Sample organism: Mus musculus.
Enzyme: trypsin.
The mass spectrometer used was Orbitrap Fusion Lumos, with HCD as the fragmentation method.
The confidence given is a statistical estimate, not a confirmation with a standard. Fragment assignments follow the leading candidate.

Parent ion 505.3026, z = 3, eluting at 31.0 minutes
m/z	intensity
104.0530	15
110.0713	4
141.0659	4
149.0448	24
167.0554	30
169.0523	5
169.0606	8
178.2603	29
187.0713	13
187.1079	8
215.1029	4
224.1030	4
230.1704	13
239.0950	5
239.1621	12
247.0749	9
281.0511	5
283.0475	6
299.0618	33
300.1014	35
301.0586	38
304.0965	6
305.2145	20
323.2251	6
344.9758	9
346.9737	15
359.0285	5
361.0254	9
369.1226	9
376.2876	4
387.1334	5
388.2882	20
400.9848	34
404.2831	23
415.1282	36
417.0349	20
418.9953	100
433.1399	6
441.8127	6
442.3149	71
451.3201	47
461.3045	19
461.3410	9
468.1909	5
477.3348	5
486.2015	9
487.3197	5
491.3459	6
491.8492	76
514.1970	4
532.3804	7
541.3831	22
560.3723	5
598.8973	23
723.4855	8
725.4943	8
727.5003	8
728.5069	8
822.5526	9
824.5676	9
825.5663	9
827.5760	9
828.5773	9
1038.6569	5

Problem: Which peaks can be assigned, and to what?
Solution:
y1+ 451.32
y2++ 442.31
y3++ 491.85
y4++ 541.38
y5++ 598.90
b2+ 187.07
b4+ 433.14
b2-H2O+ 169.06
b3-H2O+ 300.10
b4-H2O+ 415.13
b5-H2O+ 514.20
internal GMD 304.10
Imm-M 104.05
cleaved tag 305.21

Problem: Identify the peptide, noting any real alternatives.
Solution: {"EGMDVVK[TMTpro]K[TMTpro]": "99%"}

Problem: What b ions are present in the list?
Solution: b2 and b4.

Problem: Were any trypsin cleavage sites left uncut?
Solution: Number missed: 1, directly after K7.